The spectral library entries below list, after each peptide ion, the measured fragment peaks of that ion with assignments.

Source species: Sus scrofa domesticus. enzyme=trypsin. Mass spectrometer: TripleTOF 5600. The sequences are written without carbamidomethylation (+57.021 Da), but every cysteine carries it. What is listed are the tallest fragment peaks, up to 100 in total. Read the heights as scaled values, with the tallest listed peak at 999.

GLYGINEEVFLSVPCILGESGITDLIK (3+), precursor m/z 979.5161
120.081	91	imm F
136.074	112	imm Y
167.082	64	?
230.096	221	int(PC-CO)
244.091	97	int(NE)
246.124	75	?
258.091	454	int(PC)
274.114	91	?
280.168	116	?
330.176	173	?
334.178	75	b3
343.181	86	?
357.175	75	int(INE)
371.175	428	int(PCI)
373.135	134	int(NEE)
373.281	73	y3
387.196	106	?
391.198	94	b4
426.183	85	?
444.209	109	?
456.210	59	?
456.262	81	?
470.237	59	?
472.202	111	int(NEEV)
476.284	121	a5
484.260	193	int(PCIL)
485.247	65	?
486.241	74	?
488.312	113	y4
504.276	65	b5
542.272	91	?
543.244	70	?
557.294	66	?
559.301	75	?
569.293	74	?
573.297	113	?
587.301	86	?
589.355	197	y5
601.297	101	b6-NH3
619.275	59	?
642.318	119	?
660.277	59	?
670.325	145	int(PCILGE)
672.356	70	?
700.378	91	?
702.354	64	?
706.316	65	?
716.352	58	?
727.356	75	?
730.337	76	b7-NH3
732.360	75	?
739.357	63	?
746.307	60	?
755.360	71	?
757.337	64	?
758.406	396	y14²⁺
759.465	183	y7
760.485	65	?
773.367	164	?
787.359	91	?
789.378	61	?
801.392	93	?
805.378	81	?
812.395	65	?
814.365	70	?
841.400	65	?
846.492	255	y8
859.393	93	b8-NH3
862.405	70	?
868.445	85	?
876.410	129	b8
886.445	112	?
927.467	96	?
947.478	70	?
958.452	86	b9-NH3
975.500	407	?
976.526	113	?
999.529	91	?
1027.474	93	?
1032.556	999	y10
1094.549	92	a10
1104.539	85	b10-H2O
1122.543	179	b10
1125.521	91	?
1127.629	59	y11-H2O
1143.540	144	?
1145.638	519	y11
1217.584	68	?
1235.633	136	b11
1256.625	129	?
1258.726	199	y12
1286.626	66	?
1290.640	56	?
1304.652	166	b12-H2O
1322.657	79	b12
1369.689	91	?
1403.712	109	b13-H2O
1418.741	141	y13
1421.724	86	b13
1497.795	93	y14-H2O
Confidence: high

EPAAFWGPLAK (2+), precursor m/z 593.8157
120.085	69	?
147.069	91	?
183.151	91	?
198.129	46	?
199.106	46	a2
201.119	46	?
217.080	46	?
219.116	46	?
221.084	69	?
222.087	91	?
252.132	206	?
266.019	69	?
267.000	268	?
267.997	183	?
281.053	202	?
282.052	91	?
351.169	310	b4-H2O
355.071	758	?
356.072	999	?
371.101	69	?
400.982	69	?
401.991	183	?
416.032	108	?
485.306	245	y5
498.237	181	b5-H2O
585.284	69	?
671.383	669	y6
671.771	69	?
672.378	69	?
684.329	69	?
715.833	91	?
720.314	69	?
741.329	69	b7-H2O
759.359	69	b7
776.418	77	?
798.330	46	?
803.431	46	?
818.456	607	y7
836.308	46	?
889.499	206	y8
897.474	46	?
913.497	46	?
960.533	275	y9
987.537	46	?
1024.604	54	?
1473.661	24	?
1552.653	183	?
Confidence: high